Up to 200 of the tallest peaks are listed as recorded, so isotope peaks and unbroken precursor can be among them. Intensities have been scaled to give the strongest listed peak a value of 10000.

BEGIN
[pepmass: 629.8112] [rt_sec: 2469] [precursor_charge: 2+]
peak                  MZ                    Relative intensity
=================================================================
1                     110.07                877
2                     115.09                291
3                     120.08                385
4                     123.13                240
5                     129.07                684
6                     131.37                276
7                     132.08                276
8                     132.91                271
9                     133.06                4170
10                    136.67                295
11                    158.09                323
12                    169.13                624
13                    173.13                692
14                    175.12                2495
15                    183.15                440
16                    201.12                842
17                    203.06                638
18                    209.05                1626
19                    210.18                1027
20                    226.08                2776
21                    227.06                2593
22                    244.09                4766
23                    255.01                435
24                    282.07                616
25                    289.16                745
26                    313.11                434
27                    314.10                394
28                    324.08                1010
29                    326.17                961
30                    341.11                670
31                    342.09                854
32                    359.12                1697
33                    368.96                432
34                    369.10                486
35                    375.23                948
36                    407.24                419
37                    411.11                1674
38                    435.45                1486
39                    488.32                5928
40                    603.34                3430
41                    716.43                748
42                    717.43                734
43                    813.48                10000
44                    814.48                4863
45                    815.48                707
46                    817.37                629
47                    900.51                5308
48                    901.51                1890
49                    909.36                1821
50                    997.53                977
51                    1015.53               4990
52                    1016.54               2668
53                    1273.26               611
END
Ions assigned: [(813.48, "y7"), (488.32, "y4"), (900.51, "y8"), (1015.53, "y9"), (814.48, "y7 isotope"), (244.09, "b2"), (603.34, "y5"), (226.08, "b2-H2O"), (1016.54, "y9 isotope"), (227.06, "b2-NH3"), (175.12, "y1"), (901.51, "y8 isotope"), (359.12, "b3"), (997.53, "y9-H2O"), (326.17, "int. PLD"), (375.23, "y3"), (342.09, "b3-NH3"), (201.12, "int. TV"), (716.43, "y6"), (815.48, "y7 2nd isotope"), (173.13, "int. TV-CO"), (341.11, "b3-H2O"), (203.06, "int. DS"), (407.24, "y7^2+"), (158.09, "y1-NH3")]
Peptide candidates:
  DQDSPLDLTVR: 99%
Modifications: none | Formula: C52H87N15O21 | Error: -9.7 ppm | Intensity explained: 73% | Bond coverage: 8 of 10 | Organism: Homo sapiens | Measured neutral mass: 1257.608 Da | Order taken from the database: D1-Q2, T9-V10

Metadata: The specimen is from Homo sapiens. Dissociation method: HCD.